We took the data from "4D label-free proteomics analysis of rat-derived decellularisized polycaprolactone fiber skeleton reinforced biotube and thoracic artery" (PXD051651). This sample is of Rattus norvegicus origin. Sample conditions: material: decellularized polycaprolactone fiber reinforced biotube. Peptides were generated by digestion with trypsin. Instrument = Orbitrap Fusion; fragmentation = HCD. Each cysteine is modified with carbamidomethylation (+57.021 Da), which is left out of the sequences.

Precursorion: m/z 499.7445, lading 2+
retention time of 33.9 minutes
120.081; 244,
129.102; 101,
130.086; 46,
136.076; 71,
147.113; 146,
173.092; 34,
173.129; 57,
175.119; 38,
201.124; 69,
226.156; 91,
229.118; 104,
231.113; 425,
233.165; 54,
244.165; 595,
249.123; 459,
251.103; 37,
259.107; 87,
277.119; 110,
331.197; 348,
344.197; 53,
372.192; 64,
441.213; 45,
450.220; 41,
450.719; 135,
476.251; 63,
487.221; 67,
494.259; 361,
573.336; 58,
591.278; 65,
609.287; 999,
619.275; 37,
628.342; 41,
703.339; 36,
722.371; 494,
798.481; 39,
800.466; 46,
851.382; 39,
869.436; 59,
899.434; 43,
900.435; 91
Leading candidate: EFIDYSPK [secure]
Mods: none | Monoisotopic mass: 997.4757 Da | Matched intensity: 78% | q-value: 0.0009 | Precursor neutral mass: 997.474 Da | Order taken from the database: none
Peak annotations:
120.081; 244 Imm-F,
129.102; 101 y1-H2O,
130.086; 46 y1-NH3,
136.076; 71 Imm-Y,
147.113; 146 y1,
173.092; 34 none,
173.129; 57 none,
175.119; 38 none,
201.124; 69 int(ID-CO),
226.156; 91 y2-H2O,
229.118; 104 int(ID),
231.113; 425 none,
233.165; 54 none,
244.165; 595 y2,
249.123; 459 a2,
251.103; 37 int(YS),
259.107; 87 b2-H2O,
277.119; 110 b2,
331.197; 348 y3,
344.197; 53 none,
372.192; 64 b3-H2O,
441.213; 45 none,
450.220; 41 none,
450.719; 135 none,
476.251; 63 y4-H2O,
487.221; 67 b4-H2O,
494.259; 361 y4,
573.336; 58 none,
591.278; 65 y5-H2O,
609.287; 999 y5,
619.275; 37 none,
628.342; 41 none,
703.339; 36 none,
722.371; 494 y6,
798.481; 39 none,
800.466; 46 none,
851.382; 39 none,
869.436; 59 y7,
899.434; 43 none,
900.435; 91 none